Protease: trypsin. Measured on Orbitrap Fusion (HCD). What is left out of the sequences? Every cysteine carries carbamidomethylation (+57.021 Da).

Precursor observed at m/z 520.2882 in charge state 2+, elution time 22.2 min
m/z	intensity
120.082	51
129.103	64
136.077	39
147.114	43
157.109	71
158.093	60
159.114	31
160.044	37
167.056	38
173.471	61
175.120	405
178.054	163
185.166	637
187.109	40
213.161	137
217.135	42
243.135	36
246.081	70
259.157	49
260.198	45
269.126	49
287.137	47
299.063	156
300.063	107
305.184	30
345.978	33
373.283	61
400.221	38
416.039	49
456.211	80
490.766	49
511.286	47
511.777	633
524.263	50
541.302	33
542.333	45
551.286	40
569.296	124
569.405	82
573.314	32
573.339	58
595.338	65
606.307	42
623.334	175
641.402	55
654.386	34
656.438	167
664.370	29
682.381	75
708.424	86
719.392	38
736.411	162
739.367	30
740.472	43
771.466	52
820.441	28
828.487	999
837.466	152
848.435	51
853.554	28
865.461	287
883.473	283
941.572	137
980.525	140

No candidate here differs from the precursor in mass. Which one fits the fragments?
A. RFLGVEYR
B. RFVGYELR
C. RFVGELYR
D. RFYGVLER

Best fit: D

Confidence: secure, 99%
Ion assignments: precursor-NH3^2+ 511.777; y1 175.120; b7 865.461; y7 883.473; b5 623.334; b6 736.411; a7 837.466; a6 708.424; y1-H2O 157.109; a5 595.338; y1-NH3 158.093; y5 573.339; imm F 120.082; b7-NH3 848.435; b4 524.263; precursor-H2O^2+ 511.286; y2-NH3 287.137; b5-NH3 606.307; imm Y 136.077; b6-NH3 719.392; y3-NH3 400.221
Likely interfering peptide: VIGDSPVILK, charge 2, m/z 520.82; its peaks: y1 147.114; b2 213.161; y2 260.198; y3 373.283; b6 569.296; y5 569.405; y6 656.438; y7 771.466; y8 828.487; y9 941.572